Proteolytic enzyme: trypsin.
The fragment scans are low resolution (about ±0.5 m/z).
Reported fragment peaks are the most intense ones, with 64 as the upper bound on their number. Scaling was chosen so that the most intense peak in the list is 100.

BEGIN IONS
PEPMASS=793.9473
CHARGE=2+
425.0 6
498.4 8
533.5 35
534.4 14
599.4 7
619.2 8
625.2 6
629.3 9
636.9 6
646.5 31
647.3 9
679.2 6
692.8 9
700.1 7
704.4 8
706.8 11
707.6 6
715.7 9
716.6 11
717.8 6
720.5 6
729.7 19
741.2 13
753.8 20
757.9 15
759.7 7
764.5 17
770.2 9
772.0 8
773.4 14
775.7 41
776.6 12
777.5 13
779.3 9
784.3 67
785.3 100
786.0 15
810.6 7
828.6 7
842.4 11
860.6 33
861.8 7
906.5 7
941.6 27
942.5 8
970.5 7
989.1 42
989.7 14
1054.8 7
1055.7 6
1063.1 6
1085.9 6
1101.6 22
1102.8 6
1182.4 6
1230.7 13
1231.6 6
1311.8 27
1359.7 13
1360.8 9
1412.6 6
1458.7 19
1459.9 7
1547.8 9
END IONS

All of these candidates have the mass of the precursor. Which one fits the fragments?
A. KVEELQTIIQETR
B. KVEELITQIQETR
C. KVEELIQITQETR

A; KVEELQTIIQETR.

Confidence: very strong
Fragment assignments: y4 at 533.5 | y4 M+1 at 534.4 | b5 at 599.4 | y5-NH3 at 629.3 | y5 at 646.5 | y5 M+1 at 647.3 | p-H2O^2 at 785.3 | b7-H2O at 810.6 | b7 at 828.6 | y7-H2O at 842.4 | y7 at 860.6 | y7 M+1 at 861.8 | b8 at 941.6 | b8 M+1 at 942.5 | y8-H2O at 970.5 | b9 at 1054.8 | y9 at 1101.6 | y9 M+1 at 1102.8 | y10 at 1230.7 | y10 M+1 at 1231.6 | b11 at 1311.8 | y11 at 1359.7 | y11 M+1 at 1360.8 | y12 at 1458.7